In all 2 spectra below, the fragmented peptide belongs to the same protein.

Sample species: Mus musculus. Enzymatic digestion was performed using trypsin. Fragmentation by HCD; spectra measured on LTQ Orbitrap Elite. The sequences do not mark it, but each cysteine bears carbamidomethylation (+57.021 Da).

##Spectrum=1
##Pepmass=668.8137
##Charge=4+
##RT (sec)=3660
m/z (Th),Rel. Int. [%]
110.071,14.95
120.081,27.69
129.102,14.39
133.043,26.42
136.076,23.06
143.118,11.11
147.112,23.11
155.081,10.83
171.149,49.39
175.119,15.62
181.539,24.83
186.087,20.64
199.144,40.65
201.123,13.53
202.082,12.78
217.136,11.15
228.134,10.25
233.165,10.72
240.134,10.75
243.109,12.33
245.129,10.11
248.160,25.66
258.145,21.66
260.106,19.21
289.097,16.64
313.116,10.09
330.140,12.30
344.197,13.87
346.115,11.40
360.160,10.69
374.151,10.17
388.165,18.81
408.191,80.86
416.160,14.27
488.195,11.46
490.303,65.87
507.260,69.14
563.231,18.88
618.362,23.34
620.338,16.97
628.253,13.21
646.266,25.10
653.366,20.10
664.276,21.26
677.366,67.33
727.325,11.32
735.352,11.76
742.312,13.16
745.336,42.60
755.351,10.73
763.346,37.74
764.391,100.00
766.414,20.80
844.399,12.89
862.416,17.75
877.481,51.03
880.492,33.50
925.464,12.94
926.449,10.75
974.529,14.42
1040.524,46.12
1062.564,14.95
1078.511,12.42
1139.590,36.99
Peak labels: y1 = 147.112 | y2 = 248.160 | y3 = 408.191 | y4 = 507.260 | y5 = 620.338 | y6 = 677.366 | y7 = 764.391 | y8 = 877.481 | y10 = 1062.564 | b4 = 416.160 | b5 = 563.231 | b6 = 664.276 | b7 = 763.346 | b8 = 862.416 | y1-H2O = 129.102 | y4-H2O^2 = 245.129 | b6-H2O = 646.266 | b7-H2O = 745.336 | b8-H2O = 844.399 | a3 = 228.134 | a4 = 388.165 | a7 = 735.352 | int(GP) = 155.081 | int(VV-CO) = 171.149 | int(QG) = 186.087 | int(VV) = 199.144 | int(TV) = 201.123 | int(SN) = 202.082 | int(LSG-H2O) = 240.134 | int(NQ) = 243.109 | int(LSG) = 258.145 | int(QM) = 260.106 | int(CQ) = 289.097 | int(SNQ) = 330.140 | int(NQM) = 374.151 | imm F = 120.081 | imm C(cam) = 133.043
Peptide: TGPCFTVVSNQMCQGQLSGIVCTK, 99%

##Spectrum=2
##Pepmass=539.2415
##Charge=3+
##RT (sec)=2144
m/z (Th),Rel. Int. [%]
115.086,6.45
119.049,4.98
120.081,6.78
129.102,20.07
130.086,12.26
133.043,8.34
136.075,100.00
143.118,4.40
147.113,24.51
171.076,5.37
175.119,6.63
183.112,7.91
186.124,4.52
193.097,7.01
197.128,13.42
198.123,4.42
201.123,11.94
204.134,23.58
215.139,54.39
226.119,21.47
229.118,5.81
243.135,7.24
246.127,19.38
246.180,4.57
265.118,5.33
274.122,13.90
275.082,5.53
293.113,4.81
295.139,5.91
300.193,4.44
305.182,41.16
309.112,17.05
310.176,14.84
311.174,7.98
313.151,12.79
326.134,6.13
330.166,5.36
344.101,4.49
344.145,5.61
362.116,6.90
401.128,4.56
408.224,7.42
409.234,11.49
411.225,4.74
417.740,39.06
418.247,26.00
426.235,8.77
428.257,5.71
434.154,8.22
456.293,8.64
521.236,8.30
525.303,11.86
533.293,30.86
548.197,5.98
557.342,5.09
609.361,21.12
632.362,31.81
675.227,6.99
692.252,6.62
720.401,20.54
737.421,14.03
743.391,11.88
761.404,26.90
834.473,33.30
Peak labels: y1 = 147.113 | y2 = 204.134 | y3 = 305.182 | y5 = 533.293 | y6 = 632.362 | y7 = 761.404 | b2 = 274.122 | b3 = 434.154 | b4 = 548.197 | b6 = 692.252 | y1-H2O = 129.102 | y1-NH3 = 130.086 | y2-H2O = 186.124 | y4-NH3^2 = 201.123 | y7-H2O = 743.391 | b6-NH3 = 675.227 | a1 = 133.043 | a2 = 246.127 | int(IT-H2O) = 197.128 | int(IT) = 215.139 | int(EV) = 229.118 | int(YE-CO) = 265.118 | int(CN) = 275.082 | int(YE) = 293.113 | int(EVD-H2O) = 326.134 | int(DIT) = 330.166 | int(CNS-H2O) = 344.101 | int(EVD) = 344.145 | int(CNS) = 362.116 | imm Y = 136.075
Peptide: CICNSGYEVDITGK, 99%

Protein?
Fibrillin-1 (Fbn1, Q61554).